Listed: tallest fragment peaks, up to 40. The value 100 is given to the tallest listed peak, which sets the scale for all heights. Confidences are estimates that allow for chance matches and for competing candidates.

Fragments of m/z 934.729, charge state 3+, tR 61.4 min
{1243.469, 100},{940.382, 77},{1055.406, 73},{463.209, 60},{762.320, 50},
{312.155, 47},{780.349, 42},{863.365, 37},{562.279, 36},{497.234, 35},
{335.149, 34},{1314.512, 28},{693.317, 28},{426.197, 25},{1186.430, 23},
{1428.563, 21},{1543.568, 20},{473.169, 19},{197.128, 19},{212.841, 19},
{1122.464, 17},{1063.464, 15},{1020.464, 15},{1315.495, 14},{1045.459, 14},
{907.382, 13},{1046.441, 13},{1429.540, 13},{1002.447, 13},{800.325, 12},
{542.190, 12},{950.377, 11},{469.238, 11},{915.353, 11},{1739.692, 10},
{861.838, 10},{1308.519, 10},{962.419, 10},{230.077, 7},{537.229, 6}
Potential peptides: {"TTC(cam)GTK(carb)EEIPVDNAGMDC(cam)SMVQC(cam)R": 0.85}
Calculated monoisotopic mass: 2801.1547 Da
Protein: Alpha-2-macroglobulin (DPMN_107739, A0A9D4K7I7)
Location: 1602-1625
Protein's organism: Dreissena polymorpha
Interpreted peaks: PV internal (197.128) | DN internal (230.077) | PVD internal (312.155) | y2 (335.149) | PVDN internal (426.197) | y3 (463.209) | PVDNA internal (497.234) | y4 (562.279) | y5 (693.317) | y6 (780.349) | y15-NH3^2 (861.838) | y7 (940.382) | b8 (950.377) | b9-H2O (1045.459) | b9-NH3 (1046.441) | y8 (1055.406) | b9 (1063.464) | y9 (1186.430) | y10 (1243.469) | y11 (1314.512) | y12 (1428.563) | y13 (1543.568) | y15 (1739.692)

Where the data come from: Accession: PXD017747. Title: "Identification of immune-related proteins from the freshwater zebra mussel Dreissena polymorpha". This one is from Dreissena polymorpha. The digest was prepared with trypsin. The instrument was Q Exactive HF.